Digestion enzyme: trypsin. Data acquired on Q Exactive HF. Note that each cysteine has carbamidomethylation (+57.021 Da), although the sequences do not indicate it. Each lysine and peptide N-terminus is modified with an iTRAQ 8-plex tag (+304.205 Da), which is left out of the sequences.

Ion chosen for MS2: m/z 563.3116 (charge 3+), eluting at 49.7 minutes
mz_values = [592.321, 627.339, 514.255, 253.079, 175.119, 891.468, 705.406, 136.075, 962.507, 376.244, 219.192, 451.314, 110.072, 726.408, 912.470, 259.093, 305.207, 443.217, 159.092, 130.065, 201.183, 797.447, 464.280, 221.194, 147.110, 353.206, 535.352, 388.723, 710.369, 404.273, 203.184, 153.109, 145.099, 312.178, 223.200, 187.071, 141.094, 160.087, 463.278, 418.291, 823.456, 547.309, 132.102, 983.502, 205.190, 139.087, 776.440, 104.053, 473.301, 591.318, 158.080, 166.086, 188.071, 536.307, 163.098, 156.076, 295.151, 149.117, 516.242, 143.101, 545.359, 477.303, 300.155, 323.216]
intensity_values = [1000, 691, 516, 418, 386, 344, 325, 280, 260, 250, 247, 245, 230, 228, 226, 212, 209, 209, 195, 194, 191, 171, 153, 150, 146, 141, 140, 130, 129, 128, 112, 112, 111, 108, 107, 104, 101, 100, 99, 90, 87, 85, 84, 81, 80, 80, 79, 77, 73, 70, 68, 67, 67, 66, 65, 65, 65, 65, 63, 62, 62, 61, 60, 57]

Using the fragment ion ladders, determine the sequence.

Precursor record: m/z 563.3116 | charge 3+ | neutral mass 1686.913 Da.

Reading from the C-terminal end, the y series starts at water plus a proton (19.018):
y1 175.119: +156.101 = R
y2 312.178: +137.059 = H
y3 443.217: +131.039 = M
y4 514.255: +71.038 = A
y5 627.339: +113.084 = L/I
y6 726.408: +99.069 = V
y7 797.447: +71.039 = A
y8 912.470: +115.023 = D
y9 983.502: +71.032 = A
Step from the final y ion to the whole peptide (MH+): 704.42 = an unresolved gap

b series | from N-terminus | start H+ (1.007):
b1 376.244: +375.237 = A with the terminal +304.21
b2 477.303: +101.059 = T
b3 592.321: +115.018 = D
b4 705.406: +113.085 = L/I
b5 776.440: +71.034 = A
b6 891.468: +115.028 = D
b7 962.507: +71.039 = A

The peptide comes out as ATDLADAVLAMHR, calculated mass 1686.903 Da. The ladders do not distinguish L from I.

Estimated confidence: 0.99
Annotation: 104.053 [M immonium] | 110.072 [H immonium] | 175.119 [y1] | 187.071 [int. AD] | 295.151 [y2-NH3] | 300.155 [int. DLA] | 312.178 [y2] | 376.244 [b1] | 443.217 [y3] | 477.303 [b2] | 514.255 [y4] | 592.321 [b3] | 627.339 [y5] | 705.406 [b4] | 726.408 [y6] | 776.440 [b5] | 797.447 [y7] | 891.468 [b6] | 912.470 [y8] | 962.507 [b7] | 983.502 [y9]